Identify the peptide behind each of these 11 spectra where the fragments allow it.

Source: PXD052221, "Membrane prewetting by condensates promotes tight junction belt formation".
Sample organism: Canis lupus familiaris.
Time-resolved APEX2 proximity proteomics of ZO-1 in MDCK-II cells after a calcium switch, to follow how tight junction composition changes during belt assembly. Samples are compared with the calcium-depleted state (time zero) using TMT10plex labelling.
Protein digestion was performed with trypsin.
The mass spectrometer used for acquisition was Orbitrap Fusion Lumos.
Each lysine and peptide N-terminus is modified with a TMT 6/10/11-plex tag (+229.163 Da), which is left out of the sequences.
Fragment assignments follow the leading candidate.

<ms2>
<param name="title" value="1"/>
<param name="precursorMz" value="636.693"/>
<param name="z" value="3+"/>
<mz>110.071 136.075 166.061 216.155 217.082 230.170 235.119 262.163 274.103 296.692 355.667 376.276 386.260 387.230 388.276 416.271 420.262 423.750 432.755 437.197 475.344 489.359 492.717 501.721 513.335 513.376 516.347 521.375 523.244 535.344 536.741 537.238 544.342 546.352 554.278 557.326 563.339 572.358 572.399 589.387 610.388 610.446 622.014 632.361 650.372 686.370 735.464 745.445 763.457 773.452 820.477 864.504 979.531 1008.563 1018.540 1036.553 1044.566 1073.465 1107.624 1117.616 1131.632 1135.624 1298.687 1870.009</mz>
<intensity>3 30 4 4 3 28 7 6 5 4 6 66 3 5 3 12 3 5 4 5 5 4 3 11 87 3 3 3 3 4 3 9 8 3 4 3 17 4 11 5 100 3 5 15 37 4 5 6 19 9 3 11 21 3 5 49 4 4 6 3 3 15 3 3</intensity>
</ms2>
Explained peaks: none
ID: not identified

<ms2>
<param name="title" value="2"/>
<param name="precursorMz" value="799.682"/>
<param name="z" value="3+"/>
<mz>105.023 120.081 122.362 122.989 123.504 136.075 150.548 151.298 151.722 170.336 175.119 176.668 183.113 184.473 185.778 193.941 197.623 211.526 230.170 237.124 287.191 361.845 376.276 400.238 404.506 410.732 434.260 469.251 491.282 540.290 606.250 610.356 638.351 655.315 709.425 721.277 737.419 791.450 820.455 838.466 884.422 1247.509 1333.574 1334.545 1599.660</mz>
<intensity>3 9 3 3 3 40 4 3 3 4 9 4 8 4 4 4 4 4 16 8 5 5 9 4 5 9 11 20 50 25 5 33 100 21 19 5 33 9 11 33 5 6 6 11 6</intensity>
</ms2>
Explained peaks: none
ID: unassigned

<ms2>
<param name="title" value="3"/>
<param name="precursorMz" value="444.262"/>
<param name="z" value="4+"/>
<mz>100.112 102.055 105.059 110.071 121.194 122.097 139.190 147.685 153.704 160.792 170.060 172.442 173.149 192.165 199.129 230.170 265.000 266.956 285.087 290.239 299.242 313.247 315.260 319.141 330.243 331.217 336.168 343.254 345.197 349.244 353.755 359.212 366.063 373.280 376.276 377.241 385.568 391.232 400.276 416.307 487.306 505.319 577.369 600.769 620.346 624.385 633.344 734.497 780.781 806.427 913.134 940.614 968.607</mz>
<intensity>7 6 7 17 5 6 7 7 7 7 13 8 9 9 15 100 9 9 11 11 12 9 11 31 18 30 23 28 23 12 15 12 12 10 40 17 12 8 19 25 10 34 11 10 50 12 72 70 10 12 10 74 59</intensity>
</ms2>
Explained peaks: none
ID: none found

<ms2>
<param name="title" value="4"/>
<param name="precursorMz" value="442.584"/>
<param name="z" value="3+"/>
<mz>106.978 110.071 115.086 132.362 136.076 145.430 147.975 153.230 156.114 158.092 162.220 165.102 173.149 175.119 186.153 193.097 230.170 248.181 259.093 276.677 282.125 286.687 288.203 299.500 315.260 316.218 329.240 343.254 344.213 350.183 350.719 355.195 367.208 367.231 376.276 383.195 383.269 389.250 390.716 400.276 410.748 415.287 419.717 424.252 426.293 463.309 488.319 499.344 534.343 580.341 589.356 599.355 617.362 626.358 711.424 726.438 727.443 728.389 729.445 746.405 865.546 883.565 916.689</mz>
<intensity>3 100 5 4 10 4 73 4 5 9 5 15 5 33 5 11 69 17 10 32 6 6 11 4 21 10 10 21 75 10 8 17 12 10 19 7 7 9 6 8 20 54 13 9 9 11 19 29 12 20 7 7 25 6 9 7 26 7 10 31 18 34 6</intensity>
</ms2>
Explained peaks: 110.071 [imm(H)], 158.092 [y1-NH3], 175.119 [y1], 230.170 [cleaved tag], 259.093 [int EE], 288.203 [y2], 316.218 [a1], 344.213 [b1], 355.195 [b4^2+], 389.250 [y3], 415.287 [a2], 419.717 [b5^2+], 488.319 [y4], 580.341 [b3], 599.355 [y5-H2O], 617.362 [y5], 728.389 [y6-H2O], 746.405 [y6]
ID: NVHEEVTLR
Confidence: very strong
Alternative assignments: none
PTMs: only the fixed ones

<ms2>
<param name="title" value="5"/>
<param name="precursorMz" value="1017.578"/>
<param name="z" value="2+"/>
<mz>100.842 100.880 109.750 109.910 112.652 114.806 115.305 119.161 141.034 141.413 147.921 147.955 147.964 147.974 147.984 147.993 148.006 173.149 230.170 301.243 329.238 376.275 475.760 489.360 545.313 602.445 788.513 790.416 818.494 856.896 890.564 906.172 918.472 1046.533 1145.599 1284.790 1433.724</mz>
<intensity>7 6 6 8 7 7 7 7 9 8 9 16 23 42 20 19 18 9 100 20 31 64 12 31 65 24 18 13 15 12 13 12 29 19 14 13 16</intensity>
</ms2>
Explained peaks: 230.170 [cleaved tag], 301.243 [a1], 329.238 [b1], 376.275 [y1], 489.360 [y2], 545.313 [b3], 602.445 [y3], 788.513 [y5], 790.416 [b6], 918.472 [b7], 1046.533 [b8], 1145.599 [b9]
ID: VTDSTGQQVTGELLK
Confidence: very strong
Alternative assignments: none
PTMs: only the fixed ones

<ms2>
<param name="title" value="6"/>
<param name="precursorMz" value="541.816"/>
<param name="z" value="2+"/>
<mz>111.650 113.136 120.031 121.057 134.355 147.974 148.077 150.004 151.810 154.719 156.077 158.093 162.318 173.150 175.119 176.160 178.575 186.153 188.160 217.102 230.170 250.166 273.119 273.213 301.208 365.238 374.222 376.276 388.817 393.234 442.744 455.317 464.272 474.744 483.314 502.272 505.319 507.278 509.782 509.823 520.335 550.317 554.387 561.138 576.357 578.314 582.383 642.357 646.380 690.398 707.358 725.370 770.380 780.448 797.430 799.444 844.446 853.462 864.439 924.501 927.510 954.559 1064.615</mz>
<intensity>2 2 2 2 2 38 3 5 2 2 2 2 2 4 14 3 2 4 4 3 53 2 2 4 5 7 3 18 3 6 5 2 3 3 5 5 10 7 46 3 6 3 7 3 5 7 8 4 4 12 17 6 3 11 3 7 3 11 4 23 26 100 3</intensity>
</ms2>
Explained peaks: none
ID: not identified

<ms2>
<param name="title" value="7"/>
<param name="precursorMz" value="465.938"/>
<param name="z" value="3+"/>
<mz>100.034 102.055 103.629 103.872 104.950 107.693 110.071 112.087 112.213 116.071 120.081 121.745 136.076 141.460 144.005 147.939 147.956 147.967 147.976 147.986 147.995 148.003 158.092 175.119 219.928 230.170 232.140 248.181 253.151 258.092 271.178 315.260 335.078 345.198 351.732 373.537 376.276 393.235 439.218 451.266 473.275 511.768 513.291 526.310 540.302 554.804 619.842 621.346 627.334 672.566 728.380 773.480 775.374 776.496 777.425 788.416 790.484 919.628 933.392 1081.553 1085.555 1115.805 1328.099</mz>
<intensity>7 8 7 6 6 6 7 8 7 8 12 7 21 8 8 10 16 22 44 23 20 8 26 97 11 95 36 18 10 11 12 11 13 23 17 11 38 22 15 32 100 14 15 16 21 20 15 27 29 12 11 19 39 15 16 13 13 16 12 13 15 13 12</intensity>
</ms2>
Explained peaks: 112.087 [imm(R-NH3)], 136.076 [imm(Y)], 158.092 [y1-NH3], 175.119 [y1], 230.170 [cleaved tag], 271.178 [y2-NH3], 345.198 [b1], 351.732 [b2^2+], 451.266 [y3], 473.275 [b4^2+], 526.310 [y6^2+], 554.804 [b5^2+]
ID: DKQDYLR
Confidence: moderate
Alternative assignments: none

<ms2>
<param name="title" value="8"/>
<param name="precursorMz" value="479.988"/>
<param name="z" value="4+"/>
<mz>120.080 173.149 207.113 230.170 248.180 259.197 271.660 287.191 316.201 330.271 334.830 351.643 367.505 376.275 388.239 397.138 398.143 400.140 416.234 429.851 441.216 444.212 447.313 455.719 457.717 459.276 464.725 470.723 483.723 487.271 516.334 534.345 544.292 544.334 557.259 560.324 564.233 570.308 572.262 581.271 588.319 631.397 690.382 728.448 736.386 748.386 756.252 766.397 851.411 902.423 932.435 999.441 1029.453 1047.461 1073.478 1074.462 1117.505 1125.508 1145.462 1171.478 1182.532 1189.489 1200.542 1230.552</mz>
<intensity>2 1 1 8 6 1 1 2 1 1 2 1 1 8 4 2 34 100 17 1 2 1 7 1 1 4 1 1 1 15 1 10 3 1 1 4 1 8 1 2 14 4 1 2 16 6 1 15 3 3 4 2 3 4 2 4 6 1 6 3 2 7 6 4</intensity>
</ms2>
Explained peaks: none
ID: no peptide assigned

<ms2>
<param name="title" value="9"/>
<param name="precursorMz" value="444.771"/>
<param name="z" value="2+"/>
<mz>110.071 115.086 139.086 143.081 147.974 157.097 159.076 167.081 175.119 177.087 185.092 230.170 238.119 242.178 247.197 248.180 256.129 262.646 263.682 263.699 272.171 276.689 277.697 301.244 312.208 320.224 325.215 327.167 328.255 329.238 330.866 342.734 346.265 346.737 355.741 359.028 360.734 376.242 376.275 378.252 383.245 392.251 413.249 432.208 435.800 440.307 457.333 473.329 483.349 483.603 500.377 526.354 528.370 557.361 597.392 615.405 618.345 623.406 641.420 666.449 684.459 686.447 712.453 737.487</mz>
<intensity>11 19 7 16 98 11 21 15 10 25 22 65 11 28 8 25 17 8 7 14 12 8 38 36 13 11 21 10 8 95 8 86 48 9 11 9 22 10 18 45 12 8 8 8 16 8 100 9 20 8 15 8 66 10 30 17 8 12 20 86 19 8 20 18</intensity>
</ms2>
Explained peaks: none
ID: no reliable match

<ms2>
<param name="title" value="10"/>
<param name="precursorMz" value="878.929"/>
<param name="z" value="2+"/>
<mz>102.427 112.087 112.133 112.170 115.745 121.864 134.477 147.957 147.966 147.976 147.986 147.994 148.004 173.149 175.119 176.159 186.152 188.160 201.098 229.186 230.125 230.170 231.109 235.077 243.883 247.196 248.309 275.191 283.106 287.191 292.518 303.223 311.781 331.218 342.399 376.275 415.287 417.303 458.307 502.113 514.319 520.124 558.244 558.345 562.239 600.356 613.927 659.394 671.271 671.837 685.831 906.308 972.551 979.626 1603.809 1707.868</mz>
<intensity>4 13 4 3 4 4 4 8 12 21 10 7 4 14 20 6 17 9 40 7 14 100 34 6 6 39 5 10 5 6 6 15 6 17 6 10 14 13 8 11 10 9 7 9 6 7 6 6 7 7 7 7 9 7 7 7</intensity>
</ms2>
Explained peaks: none
ID: not identified

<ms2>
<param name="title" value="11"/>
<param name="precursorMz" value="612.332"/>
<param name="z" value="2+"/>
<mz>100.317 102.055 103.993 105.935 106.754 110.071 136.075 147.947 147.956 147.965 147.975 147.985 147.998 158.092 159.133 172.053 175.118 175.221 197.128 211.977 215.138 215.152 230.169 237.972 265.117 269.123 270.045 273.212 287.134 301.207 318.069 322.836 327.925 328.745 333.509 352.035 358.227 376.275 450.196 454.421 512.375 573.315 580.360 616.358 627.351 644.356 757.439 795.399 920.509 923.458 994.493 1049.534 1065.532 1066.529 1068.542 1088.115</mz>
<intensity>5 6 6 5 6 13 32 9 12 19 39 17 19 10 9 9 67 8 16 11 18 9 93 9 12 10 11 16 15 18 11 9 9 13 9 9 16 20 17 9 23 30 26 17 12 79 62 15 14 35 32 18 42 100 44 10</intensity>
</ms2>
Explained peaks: 102.055 [imm(E)], 136.075 [imm(Y)], 158.092 [y1-NH3], 175.118 [y1], 230.169 [cleaved tag], 273.212 [a1], 287.134 [y2-NH3], 301.207 [b1], 358.227 [b2], 450.196 [y3-NH3], 573.315 [b5], 616.358 [a6], 644.356 [b6], 757.439 [b7], 795.399 [y7], 920.509 [b8], 923.458 [y9], 1049.534 [b9]
ID: AGAGSALYER
Confidence: strong
Alternative assignments: none
PTMs: only the fixed ones